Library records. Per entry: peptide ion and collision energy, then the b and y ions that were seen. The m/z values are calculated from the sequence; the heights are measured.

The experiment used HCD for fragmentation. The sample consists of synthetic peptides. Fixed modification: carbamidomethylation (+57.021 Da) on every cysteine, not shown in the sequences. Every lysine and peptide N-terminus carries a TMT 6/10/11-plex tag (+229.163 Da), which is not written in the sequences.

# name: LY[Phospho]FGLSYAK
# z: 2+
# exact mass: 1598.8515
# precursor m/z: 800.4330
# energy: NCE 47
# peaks
343.254, 100% = b1
376.276, 61% = y1
447.313, 37% = y2
586.284, 39% = b2
610.376, 13% = y3
697.408, 17% = y4
733.352, 15% = b3
790.374, 21% = b4
810.492, 5% = y5
867.514, 7% = y6
903.458, 6% = b5
1014.582, 6% = y7
//

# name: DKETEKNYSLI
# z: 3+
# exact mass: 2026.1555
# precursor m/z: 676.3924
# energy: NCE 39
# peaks
132.102, 19% = y1
245.186, 25% = y2
345.197, 100% = b1
351.731, 19% = b2++
416.252, 53% = b3++
466.776, 17% = b4++
495.281, 3% = y4
531.298, 37% = b5++
709.927, 11% = b6++
766.948, 25% = b7++
831.498, 8% = b3
841.990, 14% = y10++
848.480, 16% = b8++
891.996, 14% = b9++
932.545, 5% = b4
966.582, 9% = y6
1061.588, 9% = b5
1095.625, 5% = y7
1196.672, 6% = y8
1325.715, 2% = y9
//

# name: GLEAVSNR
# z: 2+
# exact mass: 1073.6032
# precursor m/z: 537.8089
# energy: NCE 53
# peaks
175.119, 55% = y1
287.192, 37% = b1
289.162, 8% = y2
376.194, 8% = y3
400.276, 34% = b2
475.262, 4% = y4
529.318, 100% = b3
546.299, 12% = y5
600.355, 40% = b4
675.342, 2% = y6
699.424, 4% = b5
788.426, 1% = y7
//

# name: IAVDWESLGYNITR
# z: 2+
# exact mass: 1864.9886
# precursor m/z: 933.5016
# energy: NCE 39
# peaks
175.119, 40% = y1
276.167, 10% = y2
343.254, 82% = b1
389.251, 8% = y3
414.291, 88% = b2
503.294, 7% = y4
513.360, 30% = b3
628.387, 100% = b4
666.357, 5% = y5
723.378, 15% = y6
814.466, 17% = b5
836.462, 8% = y7
923.495, 37% = y8
943.509, 23% = b6
1030.541, 18% = b7
1052.537, 12% = y9
1143.625, 5% = b8
1200.646, 13% = b9
1238.616, 73% = y10
1353.643, 22% = y11
1363.710, 3% = b10
1452.712, 11% = y12
1477.752, 4% = b11
1523.749, 25% = y13
//

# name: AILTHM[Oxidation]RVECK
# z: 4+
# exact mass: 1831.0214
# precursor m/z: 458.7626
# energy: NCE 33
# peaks
268.657, 2% = y2++
301.207, 21% = b1
356.878, 2% = b7+++
376.276, 19% = y1
383.245, 8% = b5++
402.209, 18% = y7+++
414.291, 100% = b2
432.915, 4% = b9+++
435.892, 6% = y8+++
456.762, 2% = b6++
460.763, 17% = y5++
473.586, 2% = y9+++
486.258, 2% = b10+++
527.375, 67% = b3
534.281, 34% = y6++
536.306, 16% = y2
602.810, 30% = y7++
628.423, 32% = b4
648.868, 1% = b9++
653.334, 16% = y8++
665.349, 4% = y3
709.876, 2% = y9++
764.417, 2% = y4
//

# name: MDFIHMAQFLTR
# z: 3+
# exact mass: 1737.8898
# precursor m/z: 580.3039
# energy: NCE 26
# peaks
175.119, 7% = y1
276.167, 2% = y2
389.251, 5% = y3
437.228, 100% = b5++
476.238, 19% = b2
502.261, 45% = y8++
502.748, 55% = b6++
536.319, 14% = y4
538.267, 21% = b7++
602.296, 12% = b8++
623.306, 29% = b3
632.337, 10% = y10++
664.378, 26% = y5
675.830, 7% = b9++
732.372, 2% = b10++
735.415, 67% = y6
736.390, 98% = b4
866.455, 60% = y7
873.449, 5% = b5
1003.514, 10% = y8
//

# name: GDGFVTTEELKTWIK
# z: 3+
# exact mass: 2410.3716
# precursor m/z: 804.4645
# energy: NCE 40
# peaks
376.276, 100% = y1
402.219, 30% = b2
459.240, 17% = b3
489.360, 44% = y2
567.376, 8% = y5++
606.308, 50% = b4
623.918, 15% = y6++
675.439, 28% = y3
688.439, 7% = y7++
705.377, 42% = b5
776.487, 39% = y4
806.425, 11% = b6
818.453, 23% = b11++
854.008, 11% = y10++
903.542, 6% = y11++
907.472, 8% = b7
962.017, 8% = b13++
1018.559, 7% = b14++
1036.515, 15% = b8
1133.745, 9% = y5
1165.557, 23% = b9
1278.641, 8% = b10
//

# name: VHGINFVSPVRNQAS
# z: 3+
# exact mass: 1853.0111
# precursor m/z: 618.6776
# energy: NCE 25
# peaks
318.705, 4% = b4++
375.727, 40% = b5++
386.209, 8% = y7++
429.725, 8% = y8++
449.261, 100% = b6++
498.795, 40% = b7++
523.319, 8% = b3
542.311, 28% = b8++
636.403, 12% = b4
750.446, 8% = b5
771.411, 44% = y7
839.473, 8% = b13++
858.443, 72% = y8
897.514, 4% = b6
957.511, 16% = y9
996.583, 8% = b7
//

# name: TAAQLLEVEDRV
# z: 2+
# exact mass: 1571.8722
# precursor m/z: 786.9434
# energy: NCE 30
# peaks
274.187, 100% = y2
331.218, 34% = b1
389.214, 57% = y3
402.255, 31% = b2
473.292, 29% = b3
518.257, 8% = y4
601.351, 32% = b4
617.325, 30% = y5
714.435, 42% = b5
728.404, 42% = b11++
746.368, 11% = y6
827.519, 26% = b6
859.452, 13% = y7
956.561, 34% = b7
972.536, 9% = y8
1055.630, 14% = b8
1100.595, 8% = y9
1171.632, 13% = y10
1184.672, 16% = b9
1242.669, 18% = y11
1299.699, 23% = b10
//

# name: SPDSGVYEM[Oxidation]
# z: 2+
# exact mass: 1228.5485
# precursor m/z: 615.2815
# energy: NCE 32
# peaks
166.053, 48% = y1
295.096, 11% = y2
317.202, 9% = b1
458.159, 9% = y3
529.282, 13% = b3
616.314, 5% = b4
673.335, 52% = b5
772.404, 100% = b6
935.467, 39% = b7
1064.510, 25% = b8
//

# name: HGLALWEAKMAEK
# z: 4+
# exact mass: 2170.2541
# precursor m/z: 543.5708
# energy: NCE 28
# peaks
269.171, 12% = b3++
304.690, 45% = b4++
354.202, 2% = y4++
361.232, 19% = b5++
367.229, 2% = b1
376.276, 17% = y1
424.251, 7% = b2
454.271, 28% = b6++
484.276, 9% = y8+++
488.962, 38% = b9+++
505.318, 45% = y2
518.792, 38% = b7++
532.831, 40% = y5++
537.335, 16% = b3
554.311, 12% = b8++
556.322, 5% = b11+++
568.349, 90% = y6++
576.355, 26% = y3
608.372, 57% = b4
632.870, 100% = y7++
707.396, 17% = y4
721.456, 60% = b5
725.910, 72% = y8++
732.940, 7% = b9++
782.452, 9% = y9++
817.971, 3% = y10++
907.535, 5% = b6
//

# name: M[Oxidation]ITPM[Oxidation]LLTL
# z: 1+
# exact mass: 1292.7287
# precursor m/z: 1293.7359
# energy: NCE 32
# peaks
233.150, 3% = y2
346.234, 1% = y3
377.206, 39% = b1
459.318, 2% = y4
490.290, 46% = b2
591.337, 100% = b3
703.406, 25% = y6
804.454, 3% = y7
835.426, 9% = b5
948.510, 11% = b6
1061.594, 9% = b7
1162.641, 4% = b8
//

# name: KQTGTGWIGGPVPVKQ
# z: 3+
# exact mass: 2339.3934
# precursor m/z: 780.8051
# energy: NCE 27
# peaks
350.731, 31% = y4++
448.792, 8% = y6++
477.303, 8% = y7++
487.805, 8% = b5++
504.334, 12% = y2
505.813, 8% = y8++
516.316, 12% = b6++
562.355, 8% = y9++
609.356, 65% = b7++
665.898, 100% = b8++
694.409, 35% = b9++
700.456, 85% = y4
722.919, 58% = b10++
771.446, 8% = b11++
820.980, 54% = b12++
896.577, 15% = y6
953.598, 8% = y7
1010.620, 31% = y8
1123.704, 8% = y9
1217.704, 4% = b7
1330.788, 4% = b8
//

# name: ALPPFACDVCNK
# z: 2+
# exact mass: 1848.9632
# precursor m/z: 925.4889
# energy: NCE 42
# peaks
301.207, 100% = b1
376.276, 12% = y1
414.291, 34% = b2
490.319, 9% = y2
511.344, 3% = b3
650.349, 14% = y3
718.847, 2% = y10++
749.418, 9% = y4
755.465, 1% = b5
864.445, 3% = y5
1024.475, 4% = y6
1095.512, 3% = y7
1242.581, 1% = y8
1339.634, 2% = y9
1436.686, 1% = y10
//